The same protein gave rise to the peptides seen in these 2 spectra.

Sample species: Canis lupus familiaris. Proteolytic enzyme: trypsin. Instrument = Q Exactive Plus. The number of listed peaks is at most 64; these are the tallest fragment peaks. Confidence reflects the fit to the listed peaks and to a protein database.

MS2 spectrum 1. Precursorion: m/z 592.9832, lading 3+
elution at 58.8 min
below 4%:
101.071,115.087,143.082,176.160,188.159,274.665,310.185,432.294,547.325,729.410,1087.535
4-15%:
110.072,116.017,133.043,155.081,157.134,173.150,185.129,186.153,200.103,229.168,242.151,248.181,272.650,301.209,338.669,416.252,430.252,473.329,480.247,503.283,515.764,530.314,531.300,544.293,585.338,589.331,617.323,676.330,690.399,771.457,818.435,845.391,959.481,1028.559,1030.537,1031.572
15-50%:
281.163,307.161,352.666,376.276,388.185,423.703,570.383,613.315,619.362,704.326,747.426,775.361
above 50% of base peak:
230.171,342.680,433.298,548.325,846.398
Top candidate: (+229.16)-AENC(+57.02)AALAGAAN(+0.98)GK(+229.16) (confident)
Fragment assignments:
ion	m/z
b6	846.40
y2	433.30
y3	548.33
cleaved tag	230.17
y4	619.36
b5	775.36
y1	376.28
b4	704.33
y6	747.43
b3	544.29
y11++	617.32
int(AGA)	200.10
C(cam) immonium	133.04
int(AL)	185.13
b7	959.48
b2	430.25
int(LAG)	242.15
y5	690.40
int(AL-CO)	157.13
a4	676.33
b1	301.21
y3-NH3	531.30
y3-H2O	530.31
b9	1087.54
int(AA-CO)	115.09
y4++	310.19
y3++	274.67
int(AA)	143.08

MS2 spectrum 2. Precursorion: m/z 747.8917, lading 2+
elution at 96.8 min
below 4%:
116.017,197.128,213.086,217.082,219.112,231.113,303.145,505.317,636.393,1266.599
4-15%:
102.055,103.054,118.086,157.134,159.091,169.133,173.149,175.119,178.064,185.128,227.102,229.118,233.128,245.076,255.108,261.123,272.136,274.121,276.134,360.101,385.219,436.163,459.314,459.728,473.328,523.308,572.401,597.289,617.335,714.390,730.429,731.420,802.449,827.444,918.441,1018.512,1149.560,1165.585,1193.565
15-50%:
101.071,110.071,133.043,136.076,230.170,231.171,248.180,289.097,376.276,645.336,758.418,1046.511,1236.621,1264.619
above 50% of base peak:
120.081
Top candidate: DRLPYIC(+57.02)QFAIV (confident)
Fragment assignments:
ion	m/z
F immonium	120.08
b6	758.42
Y immonium	136.08
C(cam) immonium	133.04
b5	645.34
int(C(+57.02)Q)	289.10
a10	1236.62
b8	1046.51
y2	231.17
b10	1264.62
Q immonium	101.07
int(AI-CO)	157.13
a6	730.43
a8	1018.51
b2	272.14
b7	918.44
a9	1165.59
b3	385.22
b2-NH3	255.11
b9	1193.57
b9++	597.29
int(PY-CO)	233.13
int(PY)	261.12
b7++	459.73
int(C(+57.02)QF)	436.16
y1	118.09
int(IC(+57.02))	274.12
int(AI)	185.13
int(QF)	276.13
int(FA)	219.11

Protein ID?
C-type lectin domain family 3 member B (CLEC3B, A0A8C0N269).

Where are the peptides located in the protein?
AENCAALAGAANGK (170-183), DRLPYICQFAIV (191-202).

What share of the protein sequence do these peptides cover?
The protein has 202 residues and they cover 26 of them (13%).